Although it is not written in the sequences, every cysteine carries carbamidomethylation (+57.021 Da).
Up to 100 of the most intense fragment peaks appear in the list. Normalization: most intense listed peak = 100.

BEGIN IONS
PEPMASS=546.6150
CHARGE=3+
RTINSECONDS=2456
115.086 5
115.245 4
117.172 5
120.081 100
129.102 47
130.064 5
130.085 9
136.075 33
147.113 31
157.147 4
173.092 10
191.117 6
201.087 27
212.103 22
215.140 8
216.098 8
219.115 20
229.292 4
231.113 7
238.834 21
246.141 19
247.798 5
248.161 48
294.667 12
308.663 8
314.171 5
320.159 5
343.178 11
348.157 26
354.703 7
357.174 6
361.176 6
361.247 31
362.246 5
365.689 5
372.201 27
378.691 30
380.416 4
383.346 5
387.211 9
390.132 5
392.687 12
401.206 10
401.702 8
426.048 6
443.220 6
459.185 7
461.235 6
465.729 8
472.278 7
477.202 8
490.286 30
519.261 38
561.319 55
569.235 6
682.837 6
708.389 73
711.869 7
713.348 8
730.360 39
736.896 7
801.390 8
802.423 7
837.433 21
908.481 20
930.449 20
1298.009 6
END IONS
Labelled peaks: y1 = 147.113, y2 = 248.161, y3 = 361.247, y4 = 490.286, y5 = 561.319, y6 = 708.389, y6²⁺ = 354.703, y7 = 837.433, y8 = 908.481, y12²⁺ = 711.869, b2 = 216.098, b3 = 372.201, b4 = 519.261, b5²⁺ = 308.663, b6 = 730.360, b6²⁺ = 365.689, b7 = 801.390, b7²⁺ = 401.206, b8 = 930.449, b8²⁺ = 465.729, y1-H2O = 129.102, y1-NH3 = 130.085, y4-H2O = 472.278, b6-NH3 = 713.348, b6-NH3²⁺ = 357.174, b7-NH3²⁺ = 392.687, internal AE-CO = 173.092, internal FA-CO = 191.117, internal AE = 201.087, internal PN = 212.103, internal IT = 215.140, internal FA = 219.115, internal AEI = 314.171, internal AEF = 348.157, imm(F) = 120.081
Match: SQRFPNAEFAEITK
Confidence: almost certain
Formula: C73H112N20O23
Calculated mass: 1636.8209 Da
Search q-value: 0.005
Taxon: Rattus norvegicus
Stretches of unproven order: S1-Q2

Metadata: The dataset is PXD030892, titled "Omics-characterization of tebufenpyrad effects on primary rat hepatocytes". Sample source (organism): Rattus norvegicus. Sample conditions: treatment: vehicle (DMSO); dose: 0 µM (1% DMSO); time: 24 h. Proteolytic enzyme: trypsin. Data were collected on Q Exactive.